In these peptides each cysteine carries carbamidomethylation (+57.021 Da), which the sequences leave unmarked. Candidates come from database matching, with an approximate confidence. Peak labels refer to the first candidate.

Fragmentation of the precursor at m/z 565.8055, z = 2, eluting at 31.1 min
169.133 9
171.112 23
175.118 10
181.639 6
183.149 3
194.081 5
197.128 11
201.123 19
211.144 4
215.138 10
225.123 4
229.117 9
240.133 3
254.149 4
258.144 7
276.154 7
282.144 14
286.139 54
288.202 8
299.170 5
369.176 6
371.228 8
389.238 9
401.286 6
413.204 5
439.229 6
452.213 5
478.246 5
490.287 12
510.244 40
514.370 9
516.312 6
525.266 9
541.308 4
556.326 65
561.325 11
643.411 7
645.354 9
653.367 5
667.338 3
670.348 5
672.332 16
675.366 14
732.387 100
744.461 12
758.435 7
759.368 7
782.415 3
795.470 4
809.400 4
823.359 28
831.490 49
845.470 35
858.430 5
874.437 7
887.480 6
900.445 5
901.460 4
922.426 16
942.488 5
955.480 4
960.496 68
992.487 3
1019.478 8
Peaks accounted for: 276.154 y2 | 389.238 y3 | 490.287 y4 | 561.325 y5 | 675.366 y6 | 732.387 y7 | 845.470 y8 | 960.496 y9 | 171.112 b2 | 286.139 b3 | 371.228 y3-H2O | 942.488 y9-H2O | 258.144 a3 | 197.128 internal-TI-H2O | 201.123 internal-LD-CO | 215.138 internal-TI | 229.117 internal-LD
Best hit: GLDLGNATIEK
Confidence: high
Chemical formula: C48H83N13O18
Precursor error: -1.3 ppm
Cleavages seen: 8 of 10
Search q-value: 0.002
From protein: Protein PET10 (PET10, P36139)
Residues: 254-264
Organism: Saccharomyces cerevisiae
Precursor neutral mass: 1129.596 Da
Cleavage: one end was not made by the enzyme
Order not shown by the fragments: G1-L2, E10-K11

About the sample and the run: Material from Saccharomyces cerevisiae was analysed. The protein sample was treated with trypsin for digestion. Acquired on Orbitrap Eclipse with HCD.